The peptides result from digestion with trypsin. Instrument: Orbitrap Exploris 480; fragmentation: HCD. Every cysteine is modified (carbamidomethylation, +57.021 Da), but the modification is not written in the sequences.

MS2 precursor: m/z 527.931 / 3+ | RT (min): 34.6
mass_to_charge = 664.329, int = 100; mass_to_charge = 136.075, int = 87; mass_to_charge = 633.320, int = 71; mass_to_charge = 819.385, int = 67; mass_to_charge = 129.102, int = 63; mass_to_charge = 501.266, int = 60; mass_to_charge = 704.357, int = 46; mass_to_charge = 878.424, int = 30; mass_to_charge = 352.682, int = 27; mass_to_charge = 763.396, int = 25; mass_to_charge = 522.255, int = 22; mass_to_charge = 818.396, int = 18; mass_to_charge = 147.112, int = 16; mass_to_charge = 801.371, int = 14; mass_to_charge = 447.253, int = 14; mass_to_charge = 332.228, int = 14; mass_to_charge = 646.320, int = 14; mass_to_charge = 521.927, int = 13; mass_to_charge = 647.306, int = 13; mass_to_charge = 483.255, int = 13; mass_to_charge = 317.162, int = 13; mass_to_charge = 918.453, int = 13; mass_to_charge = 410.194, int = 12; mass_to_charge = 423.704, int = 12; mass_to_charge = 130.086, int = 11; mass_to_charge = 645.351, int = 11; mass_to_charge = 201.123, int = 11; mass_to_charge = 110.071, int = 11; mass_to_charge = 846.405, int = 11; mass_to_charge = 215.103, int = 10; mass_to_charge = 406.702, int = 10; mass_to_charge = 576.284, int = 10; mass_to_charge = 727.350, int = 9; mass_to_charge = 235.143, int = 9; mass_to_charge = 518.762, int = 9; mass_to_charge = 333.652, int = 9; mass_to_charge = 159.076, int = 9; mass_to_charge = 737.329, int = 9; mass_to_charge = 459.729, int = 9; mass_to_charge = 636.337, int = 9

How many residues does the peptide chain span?
15 amino acid residues.

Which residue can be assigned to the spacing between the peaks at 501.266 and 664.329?
Gap: 163.063 | Match: tyrosine (Y) | Residue mass: 163.063

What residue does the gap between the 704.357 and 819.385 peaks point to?
Gap of 115.028 observed, consistent with residue mass 115.027 for asparagine (N) with deamidation.

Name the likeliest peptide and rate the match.
1. KGDTVYVN(deam)AGEDKGK	0.99

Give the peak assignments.
147.112: y1 +K | 332.228: y3 +KG | 447.253: y4 +D | 633.320: y6 +GE | 317.162: y6 2+ | 704.357: y7 +A | 352.682: y7 2+ | 819.385: y8 +N(deam) | 410.194: y8 2+ | 918.453: y9 +V | 459.729: y9 2+ | 727.350: y14 2+ | 501.266: b5 | 664.329: b6 +Y | 763.396: b7 +V | 878.424: b8 +N(deam) | 129.102: y1-H2O | 130.086: y1-NH3 | 801.371: y8-H2O | 483.255: b5-H2O | 646.320: b6-H2O | 647.306: b6-NH3 | 636.337: a6 | 521.927: precursor-H2O 3+ | 522.255: precursor-NH3 3+ | 201.123: int(TV) | 215.103: int(VN(deam)) | 136.075: imm. Y

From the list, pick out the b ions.
b5, b6, b7 and b8.

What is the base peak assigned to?
It is b6 at m/z 664.329: the first 6 residues (KGDTVY), charge 1+.